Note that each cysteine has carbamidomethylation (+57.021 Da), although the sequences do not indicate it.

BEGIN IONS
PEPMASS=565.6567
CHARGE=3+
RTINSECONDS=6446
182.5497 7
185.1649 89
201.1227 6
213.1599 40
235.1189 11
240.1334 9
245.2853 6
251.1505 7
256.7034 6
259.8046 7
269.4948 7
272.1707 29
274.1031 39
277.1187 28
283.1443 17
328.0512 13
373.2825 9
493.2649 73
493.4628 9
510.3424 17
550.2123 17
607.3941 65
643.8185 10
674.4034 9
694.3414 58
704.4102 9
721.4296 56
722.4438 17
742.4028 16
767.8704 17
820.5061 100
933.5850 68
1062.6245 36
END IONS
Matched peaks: [(373.2825, "y3"), (510.3424, "y4"), (607.3941, "y5"), (721.4296, "y6"), (820.5061, "y7"), (933.5850, "y8"), (1062.6245, "y9"), (213.1599, "b2"), (704.4102, "y6-NH3"), (185.1649, "a2"), (201.1227, "int(LS)"), (235.1189, "int(PH)"), (251.1505, "int(HL)"), (274.1031, "int(SGE)"), (277.1187, "int(EF)")]
Assignment: VLSGEFQ(+0.98)IVNPHLLK
Probability: 95%
Precursor mass error: +4.7 ppm; Bond coverage: 8 of 14; Protein match: Ribonucleoside-diphosphate reductase large subunit (RRM1, P23921); Position in protein: 629-643; Neutral mass: 1693.948 Da; Order not fixed by the main ion series: V1-L2, S3-F6, L13-K15

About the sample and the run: The sample was sourced from Homo sapiens. Sample details: run type: fraction series; material: cell lysate tryptic digest; method: 2D SCX-RP UHPLC-MS/MS, long gradients; fraction: SCX 100 mM salt step. The proteins underwent trypsin digestion. Fragmentation mode: HCD.